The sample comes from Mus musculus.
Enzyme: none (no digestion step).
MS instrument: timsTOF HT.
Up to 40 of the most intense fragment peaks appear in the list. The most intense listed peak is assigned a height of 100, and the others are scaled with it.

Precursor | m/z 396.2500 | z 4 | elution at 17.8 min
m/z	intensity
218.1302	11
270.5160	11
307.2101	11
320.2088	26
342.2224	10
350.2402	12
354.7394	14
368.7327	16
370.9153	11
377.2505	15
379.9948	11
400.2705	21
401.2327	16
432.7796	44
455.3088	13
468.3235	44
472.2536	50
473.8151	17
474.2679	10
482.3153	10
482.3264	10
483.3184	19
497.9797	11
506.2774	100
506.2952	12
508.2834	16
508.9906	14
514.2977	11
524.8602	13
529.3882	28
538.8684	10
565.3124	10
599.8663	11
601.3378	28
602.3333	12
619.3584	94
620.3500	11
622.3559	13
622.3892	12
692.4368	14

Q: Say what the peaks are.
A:
y4	506.2774
y5	619.3584
y13 3+	508.9906
b6 2+	320.2088
b7 2+	368.7327
b8 2+	432.7796
b9 2+	482.3153
y5-NH3	602.3333
internal-LMR	401.2327
internal-RAVR	483.3184

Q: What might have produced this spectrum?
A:
1. GVRAVRPKVLMRLS - 99%

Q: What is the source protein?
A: Large ribosomal subunit protein eL34 (Rpl34, Q9D1R9), residues 55 to 68.

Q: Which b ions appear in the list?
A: b6, b7, b8 and b9.